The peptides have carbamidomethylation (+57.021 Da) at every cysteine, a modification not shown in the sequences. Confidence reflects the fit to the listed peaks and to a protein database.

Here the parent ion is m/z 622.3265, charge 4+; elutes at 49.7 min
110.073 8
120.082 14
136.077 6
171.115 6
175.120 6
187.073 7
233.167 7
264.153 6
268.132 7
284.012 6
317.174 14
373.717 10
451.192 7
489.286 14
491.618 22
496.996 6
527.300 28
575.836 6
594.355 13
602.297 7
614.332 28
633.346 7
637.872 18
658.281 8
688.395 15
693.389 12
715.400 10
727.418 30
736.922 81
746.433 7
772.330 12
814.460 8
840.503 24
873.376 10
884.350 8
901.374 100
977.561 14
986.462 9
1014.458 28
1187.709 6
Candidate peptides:
1) NEDREAGELPTSPLHLLSPGTPR 99%
Modified residues: none
Calculated monoisotopic mass: 2485.2561 Da
Error: +8.3 ppm
Intensity explained: 79%
Cleavages seen: 12 of 22
Measured neutral mass: 2485.277 Da
Stretches of unproven order: N1-G7, P13-L14, P19-P22
Fragment assignments: 110.073: imm. H, 175.120: y1, 187.073: int(GE), 264.153: y5(2+), 451.192: b8(2+), 489.286: y9(2+), 491.618: y14(3+), 527.300: y5, 594.355: y11(2+), 614.332: y6, 633.346: int(PTSPLH), 637.872: y12(2+), 688.395: y13(2+), 727.418: y7, 736.922: y14(2+), 772.330: b7, 840.503: y8, 873.376: a8, 884.350: b8-NH3, 901.374: b8, 977.561: y9, 986.462: a9, 1014.458: b9, 1187.709: y11

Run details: Sample origin: Homo sapiens. Spectra were acquired by HCD fragmentation.